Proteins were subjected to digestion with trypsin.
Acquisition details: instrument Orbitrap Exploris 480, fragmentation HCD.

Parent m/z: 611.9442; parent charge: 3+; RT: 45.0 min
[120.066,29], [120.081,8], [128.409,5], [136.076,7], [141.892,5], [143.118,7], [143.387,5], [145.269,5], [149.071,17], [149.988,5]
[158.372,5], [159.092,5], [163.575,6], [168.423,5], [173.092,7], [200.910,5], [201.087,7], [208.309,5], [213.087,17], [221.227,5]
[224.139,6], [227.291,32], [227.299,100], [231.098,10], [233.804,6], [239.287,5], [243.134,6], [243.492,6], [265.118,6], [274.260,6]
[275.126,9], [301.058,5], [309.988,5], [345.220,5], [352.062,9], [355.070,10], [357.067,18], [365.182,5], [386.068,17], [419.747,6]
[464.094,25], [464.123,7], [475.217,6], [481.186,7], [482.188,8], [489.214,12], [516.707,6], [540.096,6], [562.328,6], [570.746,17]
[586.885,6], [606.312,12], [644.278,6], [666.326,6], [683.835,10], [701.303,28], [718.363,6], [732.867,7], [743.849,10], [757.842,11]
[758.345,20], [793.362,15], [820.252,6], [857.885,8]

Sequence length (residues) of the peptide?
16 residues.

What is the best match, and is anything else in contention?
HHSDLYSHYFGGLAET
Est. probability: 99%

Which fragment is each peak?
120.066 → y1
275.126 → b2
489.214 → b8^2
570.746 → b9^2
644.278 → b10^2
701.303 → b12^2
757.842 → b13^2
793.362 → b14^2
857.885 → b15^2
231.098 → y2-18
120.081 → Imm-F
136.076 → Imm-Y

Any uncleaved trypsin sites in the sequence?
There are none.